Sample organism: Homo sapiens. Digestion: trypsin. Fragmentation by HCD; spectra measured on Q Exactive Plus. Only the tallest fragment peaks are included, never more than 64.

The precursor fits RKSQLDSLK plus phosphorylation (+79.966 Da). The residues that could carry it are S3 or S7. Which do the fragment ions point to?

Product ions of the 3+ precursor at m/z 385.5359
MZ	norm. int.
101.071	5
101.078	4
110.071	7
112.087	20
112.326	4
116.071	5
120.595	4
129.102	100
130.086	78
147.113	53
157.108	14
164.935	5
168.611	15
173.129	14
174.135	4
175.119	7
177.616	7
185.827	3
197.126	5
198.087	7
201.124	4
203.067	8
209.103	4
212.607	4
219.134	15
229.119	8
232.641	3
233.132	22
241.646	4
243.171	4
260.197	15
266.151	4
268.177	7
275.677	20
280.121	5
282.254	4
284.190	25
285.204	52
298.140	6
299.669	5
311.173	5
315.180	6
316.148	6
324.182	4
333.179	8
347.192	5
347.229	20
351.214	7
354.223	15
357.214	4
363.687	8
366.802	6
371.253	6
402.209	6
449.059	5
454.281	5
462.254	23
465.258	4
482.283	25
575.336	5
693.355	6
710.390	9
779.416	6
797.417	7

Take y3 at 347.229, y4 at 462.254 and y5 at 575.336: this evidence fits S3 and not S7. The modified residue is S3: RKS[+79.9663]QLDSLK.

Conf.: 99%
Explained peaks:
immonium Q 101.071
immonium R-NH3 112.087
y1-H2O 129.102
y1-NH3 130.086
y1 147.113
int SL-CO 173.129
int SL-CO M+1 174.135
b3-H3PO4 2+ 177.616
int SL 201.124
int DS 203.067
int LD 229.119
b4-H3PO4 2+ 241.646
y2-NH3 243.171
y2 260.197
b2-NH3 268.177
b2 285.204
int LDS-H2O 298.140
int LDS 316.148
y3 347.229
b3-H3PO4 354.223
y4 462.254
b4-H3PO4 482.283
y5 575.336
b6-H3PO4 710.390